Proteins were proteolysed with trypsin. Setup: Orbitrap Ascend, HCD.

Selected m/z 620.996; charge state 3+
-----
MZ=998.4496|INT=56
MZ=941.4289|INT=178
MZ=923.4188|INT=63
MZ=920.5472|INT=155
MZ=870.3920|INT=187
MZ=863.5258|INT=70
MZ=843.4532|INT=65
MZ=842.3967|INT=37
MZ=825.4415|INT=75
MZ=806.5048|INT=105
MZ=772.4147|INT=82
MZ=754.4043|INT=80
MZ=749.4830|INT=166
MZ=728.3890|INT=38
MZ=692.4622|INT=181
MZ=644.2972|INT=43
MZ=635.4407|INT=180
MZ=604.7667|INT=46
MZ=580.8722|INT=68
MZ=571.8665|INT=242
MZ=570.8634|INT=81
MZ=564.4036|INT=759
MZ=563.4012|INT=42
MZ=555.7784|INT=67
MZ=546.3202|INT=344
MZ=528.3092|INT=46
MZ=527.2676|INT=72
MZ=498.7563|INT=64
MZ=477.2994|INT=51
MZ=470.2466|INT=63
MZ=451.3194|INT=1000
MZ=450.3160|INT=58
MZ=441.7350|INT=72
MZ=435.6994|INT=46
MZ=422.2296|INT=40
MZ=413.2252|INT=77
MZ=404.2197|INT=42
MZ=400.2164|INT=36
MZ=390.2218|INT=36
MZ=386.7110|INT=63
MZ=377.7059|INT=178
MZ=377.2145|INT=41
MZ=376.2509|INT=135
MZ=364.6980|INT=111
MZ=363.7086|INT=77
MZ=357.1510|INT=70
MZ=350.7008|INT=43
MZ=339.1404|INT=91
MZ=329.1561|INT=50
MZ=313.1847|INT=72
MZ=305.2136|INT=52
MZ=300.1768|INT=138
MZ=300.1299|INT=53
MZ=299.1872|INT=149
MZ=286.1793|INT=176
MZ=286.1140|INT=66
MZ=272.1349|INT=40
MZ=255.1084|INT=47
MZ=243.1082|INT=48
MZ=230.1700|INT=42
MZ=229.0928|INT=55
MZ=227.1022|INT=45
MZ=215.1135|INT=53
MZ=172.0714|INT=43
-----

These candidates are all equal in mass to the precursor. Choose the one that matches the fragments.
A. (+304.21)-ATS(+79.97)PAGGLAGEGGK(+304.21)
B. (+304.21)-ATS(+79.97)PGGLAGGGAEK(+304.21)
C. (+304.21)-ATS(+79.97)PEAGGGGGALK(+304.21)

Option C.

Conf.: high, 98%
Assigned peaks: 451.3194 -> y1+, 564.4036 -> y2+, 546.3202 -> b3-H3PO4+, 870.3920 -> b5+, 692.4622 -> y4+, 635.4407 -> y3+, 941.4289 -> b6+, 749.4830 -> y5+, 920.5472 -> y8+, 376.2509 -> b1+, 806.5048 -> y6+, 772.4147 -> b5-H3PO4+, 863.5258 -> y7+, 843.4532 -> b6-H3PO4+, 923.4188 -> b6-H2O+, 998.4496 -> b7+, 229.0928 -> int(GGGG), 305.2136 -> whole tag, 477.2994 -> b2+, 243.1082 -> int(AGGG), 227.1022 -> int(PE), 172.0714 -> int(GGG), 644.2972 -> b3+, 842.3967 -> a5+